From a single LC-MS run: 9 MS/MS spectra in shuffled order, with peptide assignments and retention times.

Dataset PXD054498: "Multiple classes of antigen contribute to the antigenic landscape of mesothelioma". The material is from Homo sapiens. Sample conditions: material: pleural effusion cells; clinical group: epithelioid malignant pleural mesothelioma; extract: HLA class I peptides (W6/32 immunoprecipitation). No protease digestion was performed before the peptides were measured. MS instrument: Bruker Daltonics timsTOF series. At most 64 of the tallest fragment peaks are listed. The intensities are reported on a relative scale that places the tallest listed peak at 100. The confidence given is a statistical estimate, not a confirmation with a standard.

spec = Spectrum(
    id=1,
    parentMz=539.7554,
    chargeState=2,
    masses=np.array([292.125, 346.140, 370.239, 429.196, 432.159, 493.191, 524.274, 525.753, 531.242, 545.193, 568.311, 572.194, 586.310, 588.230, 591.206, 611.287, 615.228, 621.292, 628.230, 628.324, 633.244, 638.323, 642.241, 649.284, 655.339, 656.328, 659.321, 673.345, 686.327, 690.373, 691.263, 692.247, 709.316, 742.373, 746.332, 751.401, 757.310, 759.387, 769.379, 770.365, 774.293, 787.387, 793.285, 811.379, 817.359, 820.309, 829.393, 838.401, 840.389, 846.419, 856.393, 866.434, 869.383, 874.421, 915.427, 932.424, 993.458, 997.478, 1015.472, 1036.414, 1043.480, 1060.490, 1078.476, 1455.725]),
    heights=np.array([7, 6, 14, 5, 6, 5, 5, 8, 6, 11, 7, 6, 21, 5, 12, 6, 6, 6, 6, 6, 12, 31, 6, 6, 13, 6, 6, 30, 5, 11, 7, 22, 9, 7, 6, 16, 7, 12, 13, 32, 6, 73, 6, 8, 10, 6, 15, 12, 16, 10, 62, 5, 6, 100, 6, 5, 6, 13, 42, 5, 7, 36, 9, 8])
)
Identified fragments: 292.125 [y2]; 493.191 [y4]; 370.239 [b3]; 586.310 [b5]; 673.345 [b6]; 787.387 [b7]; 874.421 [b8]; 591.206 [y5-NH3]; 691.263 [y6-H2O]; 692.247 [y6-NH3]; 820.309 [y7-NH3]; 932.424 [y8-H2O]; 568.311 [b5-H2O]; 655.339 [b6-H2O]; 656.328 [b6-NH3]; 769.379 [b7-H2O]; 770.365 [b7-NH3]; 856.393 [b8-H2O]; 429.196 [b8-NH3^2]; 759.387 [a7]; 846.419 [a8]; 531.242 [parent-NH3^2]
Hits:
1. KLQTDSNSW: 0.99
RT (min): 14.3

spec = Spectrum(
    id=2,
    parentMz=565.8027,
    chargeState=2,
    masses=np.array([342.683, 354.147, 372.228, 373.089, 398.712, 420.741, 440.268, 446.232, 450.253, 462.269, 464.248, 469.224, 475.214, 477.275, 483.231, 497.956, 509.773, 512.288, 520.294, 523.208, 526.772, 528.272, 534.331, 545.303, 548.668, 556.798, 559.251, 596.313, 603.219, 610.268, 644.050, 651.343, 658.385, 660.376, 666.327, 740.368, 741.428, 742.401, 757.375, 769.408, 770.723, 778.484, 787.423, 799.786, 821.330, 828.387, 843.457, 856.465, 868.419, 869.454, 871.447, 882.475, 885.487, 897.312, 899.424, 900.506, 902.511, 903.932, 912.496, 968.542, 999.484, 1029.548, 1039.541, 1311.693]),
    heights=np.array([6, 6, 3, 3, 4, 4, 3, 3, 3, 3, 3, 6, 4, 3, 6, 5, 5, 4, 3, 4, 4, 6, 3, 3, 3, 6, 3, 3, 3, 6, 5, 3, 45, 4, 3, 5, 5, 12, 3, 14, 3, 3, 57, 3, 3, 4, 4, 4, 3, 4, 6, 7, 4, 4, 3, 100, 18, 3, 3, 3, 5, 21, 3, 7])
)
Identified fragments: 545.303 [y4]; 658.385 [y5]; 787.423 [y6]; 900.506 [y7]; 1029.548 [y8]; 742.401 [b6]; 871.447 [b7]; 999.484 [b8]; 528.272 [y4-NH3]; 769.408 [y6-H2O]; 843.457 [a7]; 556.798 [parent-H2O^2]
Hits:
1. TELELREQL: 0.99
RT (min): 27.7

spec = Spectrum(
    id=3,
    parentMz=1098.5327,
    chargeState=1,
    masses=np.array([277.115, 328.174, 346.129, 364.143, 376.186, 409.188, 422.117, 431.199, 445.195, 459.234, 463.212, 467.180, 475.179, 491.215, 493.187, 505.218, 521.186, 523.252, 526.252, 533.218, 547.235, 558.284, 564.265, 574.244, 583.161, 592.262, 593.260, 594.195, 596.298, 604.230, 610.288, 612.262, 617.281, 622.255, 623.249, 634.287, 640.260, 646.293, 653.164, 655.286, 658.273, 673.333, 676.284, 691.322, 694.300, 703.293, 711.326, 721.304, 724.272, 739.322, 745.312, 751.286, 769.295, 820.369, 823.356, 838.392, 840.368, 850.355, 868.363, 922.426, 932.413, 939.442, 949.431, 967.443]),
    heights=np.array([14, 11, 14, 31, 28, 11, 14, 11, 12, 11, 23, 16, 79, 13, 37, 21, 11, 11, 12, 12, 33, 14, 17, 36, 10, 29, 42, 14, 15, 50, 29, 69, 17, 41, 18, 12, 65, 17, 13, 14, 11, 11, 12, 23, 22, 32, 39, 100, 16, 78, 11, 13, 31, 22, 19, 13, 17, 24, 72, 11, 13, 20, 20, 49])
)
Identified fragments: 277.115 [b2]; 364.143 [b3]; 493.187 [b4]; 640.260 [b5]; 739.322 [b6]; 868.363 [b7]; 475.179 [b4-H2O]; 850.355 [b7-H2O]; 612.262 [a5]; 711.326 [a6]; 840.368 [a7]; 376.186 [internal-EFV]; 463.212 [internal-SEFV]; 505.218 [internal-EFVE]
Hits:
1. FESEFVEVL: 0.99
RT (min): 52.1

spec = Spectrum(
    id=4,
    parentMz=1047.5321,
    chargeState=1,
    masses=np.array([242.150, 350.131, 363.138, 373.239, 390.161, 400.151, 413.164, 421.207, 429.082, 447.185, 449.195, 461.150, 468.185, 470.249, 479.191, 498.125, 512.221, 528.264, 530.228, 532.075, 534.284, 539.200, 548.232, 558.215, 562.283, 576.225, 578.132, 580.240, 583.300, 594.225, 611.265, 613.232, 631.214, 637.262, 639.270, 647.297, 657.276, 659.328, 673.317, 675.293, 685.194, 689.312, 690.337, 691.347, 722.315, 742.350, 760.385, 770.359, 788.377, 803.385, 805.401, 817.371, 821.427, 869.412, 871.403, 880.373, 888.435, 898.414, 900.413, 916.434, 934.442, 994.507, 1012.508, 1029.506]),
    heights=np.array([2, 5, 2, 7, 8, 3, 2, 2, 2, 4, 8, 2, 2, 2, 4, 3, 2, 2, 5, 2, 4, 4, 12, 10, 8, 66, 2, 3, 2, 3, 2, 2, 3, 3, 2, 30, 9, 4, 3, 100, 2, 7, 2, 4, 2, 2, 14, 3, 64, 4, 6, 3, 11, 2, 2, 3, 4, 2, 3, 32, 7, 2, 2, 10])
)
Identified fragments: 373.239 [y3]; 821.427 [y7]; 390.161 [b3]; 447.185 [b4]; 576.225 [b5]; 675.293 [b6]; 788.377 [b7]; 916.434 [b8]; 242.150 [y2-H2O]; 558.215 [b5-H2O]; 657.276 [b6-H2O]; 770.359 [b7-H2O]; 898.414 [b8-H2O]; 548.232 [a5]; 647.297 [a6]; 760.385 [a7]; 888.435 [a8]; 1029.506 [parent-H2O]; 350.131 [internal-EYG]; 449.195 [internal-YGEV]
Hits:
1. PEYGEVIQL: 0.99
RT (min): 41.8

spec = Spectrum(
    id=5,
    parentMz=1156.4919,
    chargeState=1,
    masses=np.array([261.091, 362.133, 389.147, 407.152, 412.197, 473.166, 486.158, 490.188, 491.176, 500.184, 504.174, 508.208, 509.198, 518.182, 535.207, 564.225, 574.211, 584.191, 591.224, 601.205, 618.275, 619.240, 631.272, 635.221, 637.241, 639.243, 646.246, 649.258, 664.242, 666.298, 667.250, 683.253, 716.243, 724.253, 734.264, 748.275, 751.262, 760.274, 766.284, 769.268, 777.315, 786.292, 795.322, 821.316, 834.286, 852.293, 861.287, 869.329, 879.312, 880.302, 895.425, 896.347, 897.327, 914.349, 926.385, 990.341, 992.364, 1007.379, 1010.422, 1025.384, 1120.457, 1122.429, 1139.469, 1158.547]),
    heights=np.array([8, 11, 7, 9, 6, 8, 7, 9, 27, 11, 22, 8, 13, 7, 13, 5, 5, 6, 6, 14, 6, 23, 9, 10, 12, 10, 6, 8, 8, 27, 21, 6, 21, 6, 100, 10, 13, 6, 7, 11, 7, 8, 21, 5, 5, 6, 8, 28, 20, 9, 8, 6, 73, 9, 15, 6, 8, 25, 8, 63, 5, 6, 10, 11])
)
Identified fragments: 666.298 [y5]; 795.322 [y6]; 926.385 [y7]; 362.133 [b3]; 491.176 [b4]; 619.240 [b5]; 734.264 [b6]; 897.327 [b7]; 1025.384 [b8]; 649.258 [y5-NH3]; 777.315 [y6-H2O]; 473.166 [b4-H2O]; 601.205 [b5-H2O]; 716.243 [b6-H2O]; 879.312 [b7-H2O]; 880.302 [b7-NH3]; 1007.379 [b8-H2O]; 869.329 [a7]; 1139.469 [parent-NH3]; 261.091 [internal-EM]; 389.147 [internal-MEQ]; 407.152 [internal-QDY]; 504.174 [internal-MEQD]; 518.182 [internal-EMEQ]; 535.207 [internal-QDYQ]
Hits:
1. TEMEQDYQL: 0.90
RT (min): 24.2

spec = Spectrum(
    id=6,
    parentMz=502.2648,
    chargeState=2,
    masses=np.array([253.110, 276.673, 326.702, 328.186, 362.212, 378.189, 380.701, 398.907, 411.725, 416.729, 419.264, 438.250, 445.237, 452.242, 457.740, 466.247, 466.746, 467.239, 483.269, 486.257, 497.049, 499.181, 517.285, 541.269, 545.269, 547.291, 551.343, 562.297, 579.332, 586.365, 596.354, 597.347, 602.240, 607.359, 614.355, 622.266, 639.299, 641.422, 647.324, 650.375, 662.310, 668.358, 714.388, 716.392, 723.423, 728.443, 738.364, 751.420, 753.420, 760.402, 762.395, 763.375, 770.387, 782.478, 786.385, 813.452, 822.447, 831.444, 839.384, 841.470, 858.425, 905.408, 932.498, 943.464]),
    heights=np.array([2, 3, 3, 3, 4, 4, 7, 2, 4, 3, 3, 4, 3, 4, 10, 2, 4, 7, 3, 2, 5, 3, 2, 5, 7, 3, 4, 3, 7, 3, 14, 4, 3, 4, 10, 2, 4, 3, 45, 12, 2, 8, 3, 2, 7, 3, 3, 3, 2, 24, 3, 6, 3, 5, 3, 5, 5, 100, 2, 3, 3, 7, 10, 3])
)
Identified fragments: 253.110 [y2]; 647.324 [y5]; 760.402 [y6]; 380.701 [y6^2]; 831.444 [y7]; 932.498 [y8]; 466.746 [y8^2]; 614.355 [b6]; 751.420 [b7]; 822.447 [b8]; 411.725 [b8^2]; 813.452 [y7-H2O]; 457.740 [y8-H2O^2]; 596.354 [b6-H2O]; 597.347 [b6-NH3]; 586.365 [a6]; 723.423 [a7]; 466.247 [internal-TRHA]
Hits:
1. ATALTRHAY: 0.99
RT (min): 8.0

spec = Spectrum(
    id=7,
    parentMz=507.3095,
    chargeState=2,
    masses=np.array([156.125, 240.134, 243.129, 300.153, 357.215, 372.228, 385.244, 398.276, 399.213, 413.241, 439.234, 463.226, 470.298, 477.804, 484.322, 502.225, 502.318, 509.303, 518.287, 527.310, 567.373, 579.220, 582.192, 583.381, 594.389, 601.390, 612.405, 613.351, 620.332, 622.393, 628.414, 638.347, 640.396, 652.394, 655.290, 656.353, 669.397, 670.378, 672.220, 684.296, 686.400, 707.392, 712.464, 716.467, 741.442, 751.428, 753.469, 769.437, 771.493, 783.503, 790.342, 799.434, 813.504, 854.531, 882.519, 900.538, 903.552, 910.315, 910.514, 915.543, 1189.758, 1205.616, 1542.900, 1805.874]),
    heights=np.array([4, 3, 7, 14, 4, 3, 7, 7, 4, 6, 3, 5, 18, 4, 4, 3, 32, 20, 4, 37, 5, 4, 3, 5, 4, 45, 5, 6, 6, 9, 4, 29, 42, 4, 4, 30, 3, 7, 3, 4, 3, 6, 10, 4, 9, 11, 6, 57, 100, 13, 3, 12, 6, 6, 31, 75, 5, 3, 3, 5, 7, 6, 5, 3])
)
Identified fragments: 502.318 [y4]; 601.390 [y5]; 771.493 [y7]; 900.538 [y8]; 243.129 [b2]; 300.153 [b3]; 413.241 [b4]; 640.396 [b6]; 769.437 [b7]; 882.519 [b8]; 583.381 [y5-H2O]; 753.469 [y7-H2O]; 622.393 [b6-H2O]; 751.428 [b7-H2O]; 385.244 [a4]; 612.405 [a6]; 741.442 [a7]; 854.531 [a8]; 357.215 [internal-VKE]; 398.276 [internal-GLVK]; 470.298 [internal-LVKE]
Hits:
1. IEGLVKELL: 0.99
RT (min): 44.7

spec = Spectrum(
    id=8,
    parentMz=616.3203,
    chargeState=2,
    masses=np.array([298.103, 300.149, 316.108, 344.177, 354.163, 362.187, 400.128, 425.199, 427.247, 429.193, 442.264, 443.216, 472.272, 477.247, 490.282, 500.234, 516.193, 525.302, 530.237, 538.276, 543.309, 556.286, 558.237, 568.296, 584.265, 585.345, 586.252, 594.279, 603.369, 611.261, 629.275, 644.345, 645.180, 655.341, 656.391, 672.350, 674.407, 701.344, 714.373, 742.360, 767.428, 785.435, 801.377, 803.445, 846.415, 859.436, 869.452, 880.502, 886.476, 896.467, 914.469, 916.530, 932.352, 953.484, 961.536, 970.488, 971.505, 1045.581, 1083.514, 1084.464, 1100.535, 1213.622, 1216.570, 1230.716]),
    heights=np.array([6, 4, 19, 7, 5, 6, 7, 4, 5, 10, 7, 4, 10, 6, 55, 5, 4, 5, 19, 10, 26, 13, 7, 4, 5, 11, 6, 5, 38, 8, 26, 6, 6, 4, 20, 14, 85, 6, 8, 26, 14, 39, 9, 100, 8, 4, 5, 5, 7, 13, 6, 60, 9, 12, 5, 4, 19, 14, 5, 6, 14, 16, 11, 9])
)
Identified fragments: 362.187 [y3]; 490.282 [y4]; 603.369 [y5]; 674.407 [y6]; 803.445 [y7]; 916.530 [y8]; 1045.581 [y9]; 316.108 [b3]; 429.193 [b4]; 558.237 [b5]; 629.275 [b6]; 742.360 [b7]; 971.505 [b9]; 1100.535 [b10]; 344.177 [y3-H2O]; 472.272 [y4-H2O]; 585.345 [y5-H2O]; 656.391 [y6-H2O]; 785.435 [y7-H2O]; 298.103 [b3-H2O]; 611.261 [b6-H2O]; 953.484 [b9-H2O]; 477.247 [b9-H2O^2]; 1083.514 [b10-NH3]; 530.237 [a5]; 714.373 [a7]; 427.247 [internal-LEAL]; 442.264 [internal-EALK]; 443.216 [internal-ELEA]
Hits:
1. GEELEALKTEL: 0.99
RT (min): 34.2

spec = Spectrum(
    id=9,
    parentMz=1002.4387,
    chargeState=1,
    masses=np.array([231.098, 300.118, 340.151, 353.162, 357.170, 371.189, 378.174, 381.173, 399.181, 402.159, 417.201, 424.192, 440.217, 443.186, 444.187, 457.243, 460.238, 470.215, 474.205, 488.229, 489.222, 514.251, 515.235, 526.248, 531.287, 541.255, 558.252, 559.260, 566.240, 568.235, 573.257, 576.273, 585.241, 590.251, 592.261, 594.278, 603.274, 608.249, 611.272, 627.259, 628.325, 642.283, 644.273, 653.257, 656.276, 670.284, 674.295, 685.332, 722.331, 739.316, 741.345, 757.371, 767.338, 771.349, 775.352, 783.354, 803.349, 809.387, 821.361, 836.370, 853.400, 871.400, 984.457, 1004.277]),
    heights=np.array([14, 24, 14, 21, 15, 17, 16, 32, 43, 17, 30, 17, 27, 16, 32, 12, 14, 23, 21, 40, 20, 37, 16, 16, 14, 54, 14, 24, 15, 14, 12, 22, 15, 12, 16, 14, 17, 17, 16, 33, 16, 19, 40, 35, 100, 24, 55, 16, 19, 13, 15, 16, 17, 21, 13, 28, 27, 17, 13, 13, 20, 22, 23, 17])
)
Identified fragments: 444.187 [y3]; 685.332 [y6]; 231.098 [b2]; 417.201 [b4]; 488.229 [b5]; 559.260 [b6]; 674.295 [b7]; 821.361 [b8]; 568.235 [y5-H2O]; 399.181 [b4-H2O]; 470.215 [b5-H2O]; 541.255 [b6-H2O]; 656.276 [b7-H2O]; 803.349 [b8-H2O]; 460.238 [a5]; 984.457 [parent-H2O]; 357.170 [internal-VAAD]
Hits:
1. ETSVAADFY: 0.99
RT (min): 29.7